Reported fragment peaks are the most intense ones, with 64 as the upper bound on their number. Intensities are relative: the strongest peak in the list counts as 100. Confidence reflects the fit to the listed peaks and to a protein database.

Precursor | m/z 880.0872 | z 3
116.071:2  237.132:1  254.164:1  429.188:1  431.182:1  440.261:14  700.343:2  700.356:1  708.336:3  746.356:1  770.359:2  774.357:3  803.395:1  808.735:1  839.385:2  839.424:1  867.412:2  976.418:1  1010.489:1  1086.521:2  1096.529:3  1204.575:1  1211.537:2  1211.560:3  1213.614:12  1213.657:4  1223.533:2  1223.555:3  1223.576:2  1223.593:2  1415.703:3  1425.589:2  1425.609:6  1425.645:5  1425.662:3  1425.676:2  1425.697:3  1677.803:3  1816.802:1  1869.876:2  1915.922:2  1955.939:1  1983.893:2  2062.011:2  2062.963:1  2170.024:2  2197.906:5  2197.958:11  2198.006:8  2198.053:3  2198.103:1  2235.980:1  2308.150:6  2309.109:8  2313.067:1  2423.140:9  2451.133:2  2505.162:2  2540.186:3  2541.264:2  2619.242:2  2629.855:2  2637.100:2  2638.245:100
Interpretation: VDDTQFVRFDSDAASQRMEPRAP - 0.90
Precursor mass error: +5.9 ppm
Share of listed intensity explained: 58%
Protein match: HLA class I histocompatibility antigen, A alpha chain (HLA-A, P04439)
Protein positions: 52-74
Species: Homo sapiens
Stretches of unproven order: V1-D3, Q5-R8, F9-D10, S11-D12, A13-R17, M18-E19, P20-A22
Labelled peaks:
mz,ion
116.071,y1
431.182,b4
440.261,y4
700.343,y6
708.336,y13(2+)
839.385,y15(2+)
839.424,y7-NH3
1213.614,y11
1223.576,b10
1415.703,y13
1425.645,b12
1677.803,y15
1816.802,y16-NH3
1915.922,y17-NH3
2062.011,y18-H2O
2062.963,y18-NH3
2309.109,y20
2505.162,b22-H2O
2638.245,prec

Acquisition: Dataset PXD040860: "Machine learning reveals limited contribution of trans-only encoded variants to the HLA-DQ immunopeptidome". The sample originates from Homo sapiens. Sample details: run type: fraction series; strain: IHW09031; material: HLA-homozygous B lymphoblastoid cells; medium: RPMI with 15% fetal bovine serum and sodium pyruvate; extract: HLA-DQ-bound peptides (SPVL3 antibody affinity eluate); fraction: RP-HPLC fraction 21. Take into account that no protease digestion was applied to these peptides. The instrument was TripleTOF 5600.